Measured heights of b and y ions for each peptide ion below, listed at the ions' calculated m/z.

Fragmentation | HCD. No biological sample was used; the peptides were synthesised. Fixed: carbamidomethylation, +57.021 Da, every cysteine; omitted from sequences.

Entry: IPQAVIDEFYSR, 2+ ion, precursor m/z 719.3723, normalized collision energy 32
1099.542 100 <y9>
662.830 91 <y11^2+>
929.436 87 <y7>
1028.505 57 <y8>
816.352 55 <y6>
701.325 46 <y5>
1227.600 38 <y10>
410.240 21 <b4>
572.283 21 <y4>
211.144 17 <b2>
509.308 17 <b5>
339.203 12 <b3>
425.214 9 <y3>
1324.653 9 <y11>
175.119 8 <y1>
262.151 6 <y2>
614.304 3 <y10^2+>
622.392 2 <b6>
465.222 1 <y7^2+>
737.419 1 <b7>

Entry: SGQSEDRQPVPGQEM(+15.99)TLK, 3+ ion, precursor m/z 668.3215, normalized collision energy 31
919.455 100 <y8>
888.381 38 <b8>
460.231 37 <y8^2+>
444.694 20 <b8^2+>
493.220 20 <b9^2+>
1084.502 15 <b10>
865.923 12 <y15^2+>
822.403 10 <y7>
542.755 9 <b10^2+>
273.119 8 <b3>
145.061 6 <b2>
757.885 4 <y13^2+>
760.322 4 <b7>
360.151 3 <b4>
508.280 3 <y4>
147.113 2 <y1>
637.323 2 <y5>
765.381 2 <y6>
380.665 1 <b7^2+>
489.194 1 <b5>
700.372 1 <y12^2+>
1115.577 1 <y10>

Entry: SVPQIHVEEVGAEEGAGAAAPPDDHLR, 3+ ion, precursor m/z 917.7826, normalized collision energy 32
849.421 100 <y7>
425.214 40 <y7^2+>
920.458 32 <y8>
991.496 30 <y9>
1119.554 24 <y11>
752.369 20 <y6>
425.262 13 <y3>
540.289 12 <y4>
1247.613 9 <y13>
1118.584 8 <b10>
1062.533 7 <y10>
1246.643 7 <b12>
1375.685 7 <b13>
376.688 6 <y6^2+>
1019.516 6 <b9>
1190.591 6 <y12>
175.119 5 <y1>
688.831 5 <y14^2+>
752.868 5 <b14^2+>
753.353 5 <y15^2+>
781.378 5 <b15^2+>
1376.655 5 <y14>
187.108 4 <b2>
761.430 4 <b7>
595.799 3 <y12^2+>
655.316 3 <y5>
662.362 3 <b6>
845.408 3 <b17^2+>
890.473 3 <b8>
1175.605 3 <b11>
288.203 2 <y2>
460.733 2 <y8^2+>
816.897 2 <b16^2+>
817.382 2 <y17^2+>
1114.022 2 <y22^2+>
1283.120 2 <y25^2+>
1504.728 2 <b14>
1505.698 2 <y15>
1633.756 2 <y17>
328.162 1 <y5^2+>
623.825 1 <b12^2+>
880.926 1 <b18^2+>
1902.919 1 <b20>

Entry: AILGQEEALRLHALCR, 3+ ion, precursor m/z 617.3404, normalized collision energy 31
776.904 100 <y13^2+>
833.446 97 <y14^2+>
185.128 26 <b2>
684.364 21 <y11^2+>
619.843 13 <y10^2+>
748.394 12 <y12^2+>
555.322 7 <y9^2+>
175.119 5 <y1>
519.271 4 <y4>
769.414 4 <y6>
298.213 3 <b3>
656.330 3 <y5>
519.803 2 <y8^2+>
812.415 1 <b8>

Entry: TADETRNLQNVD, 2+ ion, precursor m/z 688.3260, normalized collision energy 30
1029.496 100 <b9>
572.273 85 <b10^2+>
1143.539 69 <b10>
901.437 67 <b8>
173.092 61 <b2>
515.252 51 <b9^2+>
621.807 35 <b11^2+>
233.113 32 <y2>
1203.560 25 <y10>
288.119 24 <b3>
788.353 20 <b7>
451.222 14 <b8^2+>
959.490 14 <y8>
674.310 13 <b6>
347.156 12 <y3>
858.443 12 <y7>
1088.533 10 <y9>
417.162 7 <b4>
475.215 7 <y4>
134.045 5 <y1>
394.680 4 <b7^2+>

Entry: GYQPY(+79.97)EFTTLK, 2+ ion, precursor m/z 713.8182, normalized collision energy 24
1078.486 100 <y8>
539.746 57 <y8^2+>
349.151 18 <b3>
221.092 16 <b2>
603.776 13 <y9^2+>
685.307 5 <y10^2+>
147.113 3 <y1>
462.292 3 <y4>
260.197 2 <y2>
361.245 2 <y3>
609.361 2 <y5>
981.433 2 <y7>
738.403 1 <y6>

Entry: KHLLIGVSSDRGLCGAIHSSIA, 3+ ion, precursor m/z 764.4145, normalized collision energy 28
956.999 100 <y19^2+>
1013.541 83 <y20^2+>
755.405 78 <y8>
900.457 78 <y18^2+>
958.020 78 <b18^2+>
266.161 72 <b2>
843.915 72 <y17^2+>
889.491 72 <b17^2+>
605.413 61 <b5>
379.245 56 <b3>
514.262 56 <y5>
768.919 50 <b14^2+>
832.949 50 <b16^2+>
492.329 39 <b4>
203.139 22 <y2>
765.870 17 <y15^2+>

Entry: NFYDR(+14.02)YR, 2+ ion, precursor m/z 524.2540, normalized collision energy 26
262.119 100 <b2>
508.299 90 <y3>
175.119 84 <y1>
873.389 58 <b6>
467.233 47 <y6^2+>
393.698 37 <y5^2+>
540.209 37 <b4>
338.182 26 <y2>
425.182 26 <b3>
710.326 26 <b5>
786.389 21 <y5>
623.326 11 <y4>
312.167 5 <y4^2+>

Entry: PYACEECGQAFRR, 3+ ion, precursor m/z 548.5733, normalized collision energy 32
692.298 100 <y11^2+>
773.830 78 <y12^2+>
656.780 26 <y10^2+>
261.123 12 <b2>
512.243 8 <y8^2+>
175.119 7 <y1>
447.722 7 <y7^2+>
576.764 7 <y9^2+>
332.160 3 <b3>